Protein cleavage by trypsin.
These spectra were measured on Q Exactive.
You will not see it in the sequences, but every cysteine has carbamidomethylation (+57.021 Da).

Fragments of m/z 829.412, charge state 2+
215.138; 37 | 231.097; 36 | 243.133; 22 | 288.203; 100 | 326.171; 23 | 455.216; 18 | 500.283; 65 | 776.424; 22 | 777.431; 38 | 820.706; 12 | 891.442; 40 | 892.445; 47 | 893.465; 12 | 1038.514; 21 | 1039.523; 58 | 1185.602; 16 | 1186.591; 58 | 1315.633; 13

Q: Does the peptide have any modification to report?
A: No reportable modification.

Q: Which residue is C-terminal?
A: That is arginine (R).

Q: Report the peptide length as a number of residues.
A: 13 residues in total.

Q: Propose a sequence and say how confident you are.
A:
1. ELTEFFDYLPDLR (prob. 99%)

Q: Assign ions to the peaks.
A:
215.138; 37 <a2> | 231.097; 36 <internal-TE> | 243.133; 22 <b2> | 288.203; 100 <y2> | 326.171; 23 <b3-H2O> | 455.216; 18 <b4-H2O> | 500.283; 65 <y4> | 776.424; 22 <y6> | 777.431; 38 <unknown> | 820.706; 12 <unknown> | 891.442; 40 <y7> | 892.445; 47 <unknown> | 893.465; 12 <unknown> | 1038.514; 21 <y8> | 1039.523; 58 <unknown> | 1185.602; 16 <y9> | 1186.591; 58 <unknown> | 1315.633; 13 <unknown>